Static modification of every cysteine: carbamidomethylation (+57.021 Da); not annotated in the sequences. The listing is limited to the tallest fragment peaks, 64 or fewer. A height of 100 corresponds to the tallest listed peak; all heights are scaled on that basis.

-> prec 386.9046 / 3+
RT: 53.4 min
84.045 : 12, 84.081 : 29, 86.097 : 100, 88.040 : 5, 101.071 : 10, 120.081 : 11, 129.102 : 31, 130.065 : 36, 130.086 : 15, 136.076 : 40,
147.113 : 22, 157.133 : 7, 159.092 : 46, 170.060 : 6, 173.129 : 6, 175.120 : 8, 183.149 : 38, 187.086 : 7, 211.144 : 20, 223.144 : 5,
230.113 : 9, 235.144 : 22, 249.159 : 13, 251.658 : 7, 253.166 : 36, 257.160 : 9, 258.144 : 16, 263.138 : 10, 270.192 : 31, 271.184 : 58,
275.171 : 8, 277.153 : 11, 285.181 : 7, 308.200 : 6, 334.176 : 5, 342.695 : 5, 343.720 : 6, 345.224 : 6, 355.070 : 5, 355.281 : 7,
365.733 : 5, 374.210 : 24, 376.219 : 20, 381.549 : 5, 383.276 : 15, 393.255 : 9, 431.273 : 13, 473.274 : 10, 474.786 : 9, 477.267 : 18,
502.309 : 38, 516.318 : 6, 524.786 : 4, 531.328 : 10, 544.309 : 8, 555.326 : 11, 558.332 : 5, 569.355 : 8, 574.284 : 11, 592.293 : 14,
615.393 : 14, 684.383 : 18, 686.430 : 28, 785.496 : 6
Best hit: PLYVALAQRK
Confidence: 0.95
Other candidates: PLYVALARQK (confidence 0.05)
The peaks leave doubt about the order of one residue pair.
Theoretical neutral mass: 1157.6921 Da; Precursor mass error: -0.1 ppm; Bonds covered: 8 of 9
Fragment assignments for the first candidate:
84.045 : 12 [imm Q-NH3], 84.081 : 29 [imm K-NH3], 86.097 : 100 [imm L/I], 88.040 : 5 [none], 101.071 : 10 [imm Q], 120.081 : 11 [none], 129.102 : 31 [y1-H2O], 130.065 : 36 [none], 130.086 : 15 [y1-NH3], 136.076 : 40 [imm Y],
147.113 : 22 [y1], 157.133 : 7 [none], 159.092 : 46 [none], 170.060 : 6 [none], 173.129 : 6 [none], 175.120 : 8 [none], 183.149 : 38 [a2], 187.086 : 7 [none], 211.144 : 20 [b2], 223.144 : 5 [none],
230.113 : 9 [none], 235.144 : 22 [internal YV-CO], 249.159 : 13 [internal LY-CO], 251.658 : 7 [y4^2], 253.166 : 36 [none], 257.160 : 9 [none], 258.144 : 16 [none], 263.138 : 10 [internal YV], 270.192 : 31 [none], 271.184 : 58 [none],
275.171 : 8 [none], 277.153 : 11 [internal LY], 285.181 : 7 [none], 308.200 : 6 [y5^2], 334.176 : 5 [internal YVA], 342.695 : 5 [none], 343.720 : 6 [y6^2], 345.224 : 6 [none], 355.070 : 5 [none], 355.281 : 7 [none],
365.733 : 5 [none], 374.210 : 24 [b3], 376.219 : 20 [none], 381.549 : 5 [none], 383.276 : 15 [none], 393.255 : 9 [y7^2], 431.273 : 13 [y3], 473.274 : 10 [b4], 474.786 : 9 [y8^2], 477.267 : 18 [none],
502.309 : 38 [y4], 516.318 : 6 [a5], 524.786 : 4 [none], 531.328 : 10 [y9^2], 544.309 : 8 [b5], 555.326 : 11 [none], 558.332 : 5 [none], 569.355 : 8 [none], 574.284 : 11 [none], 592.293 : 14 [none],
615.393 : 14 [y5], 684.383 : 18 [none], 686.430 : 28 [y6], 785.496 : 6 [y7]

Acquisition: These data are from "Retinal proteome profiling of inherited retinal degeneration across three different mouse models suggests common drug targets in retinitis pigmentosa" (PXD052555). In terms of species, the sample is from Mus musculus. Sample details: material: retina; genotype: wild type; health: healthy; time: postnatal day 38; setting: dark rearing to postnatal day 28, then cyclic light rearing for 9 days; sex: female. Cleavage enzyme: trypsin. Note that the data were acquired on Q Exactive with HCD fragmentation.